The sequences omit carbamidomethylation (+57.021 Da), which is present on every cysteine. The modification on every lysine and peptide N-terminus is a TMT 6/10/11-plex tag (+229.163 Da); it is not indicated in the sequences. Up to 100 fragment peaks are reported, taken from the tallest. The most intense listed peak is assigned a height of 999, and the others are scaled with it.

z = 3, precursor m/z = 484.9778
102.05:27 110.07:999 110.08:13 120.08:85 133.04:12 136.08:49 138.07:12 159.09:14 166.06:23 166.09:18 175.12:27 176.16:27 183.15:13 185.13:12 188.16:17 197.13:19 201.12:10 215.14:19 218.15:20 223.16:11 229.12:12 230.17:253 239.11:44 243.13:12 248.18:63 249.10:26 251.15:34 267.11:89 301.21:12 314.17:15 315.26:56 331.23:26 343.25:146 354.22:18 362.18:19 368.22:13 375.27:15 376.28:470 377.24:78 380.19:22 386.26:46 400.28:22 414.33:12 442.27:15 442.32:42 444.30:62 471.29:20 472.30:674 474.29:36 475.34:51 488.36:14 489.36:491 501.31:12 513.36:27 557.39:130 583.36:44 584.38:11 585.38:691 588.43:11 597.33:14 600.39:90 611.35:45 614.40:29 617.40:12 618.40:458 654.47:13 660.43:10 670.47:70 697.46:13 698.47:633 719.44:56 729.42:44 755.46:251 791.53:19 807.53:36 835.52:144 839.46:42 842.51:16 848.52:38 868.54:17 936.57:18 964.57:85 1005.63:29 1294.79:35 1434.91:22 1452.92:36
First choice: LEILHEIK [very strong, 99%]
Mods: only the fixed ones | Mass error: -0.1 ppm | Cleavages seen: 7 of 7 | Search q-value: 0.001 | Protein match: ERO1-like protein alpha (ERO1A, Q96HE7) | Peptide ends: one end was not made by the enzyme | Residues the ladder does not order: none
Assignments:
ion	m/z
Imm-E	102.05
Imm-H	110.07
internal EI-CO	215.14
internal LH-CO	223.16
tag ion	230.17
internal HE-CO	239.11
internal EI	243.13
internal HE-H2O	249.10
internal LH	251.15
internal HE	267.11
a1	315.26
b1	343.25
internal LHE-H2O	362.18
y1	376.28
internal LHE	380.19
a2	444.30
b2	472.30
y2	489.36
a3	557.39
b3	585.38
y3-H2O	600.39
y3	618.40
a4	670.47
b4	698.47
y4	755.46
a5	807.53
b5	835.52
y5	868.54
a6	936.57
b6	964.57
precursor	1452.92

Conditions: This sample is of Homo sapiens origin. Pilot study mapping proteome and phosphoproteome changes in Barrett's esophagus lesions versus paired adjacent normal squamous tissue and biopsies from non-Barrett's patients. Two cohorts of ten biopsies each (discovery, deeply fractionated; validation, shallow) were TMT-multiplexed, with phosphopeptide enrichment. The sample was digested using trypsin. Acquisition was done on Q Exactive HF-X. Fragment peaks have been charge-reduced to 1+ wherever their charge could be determined.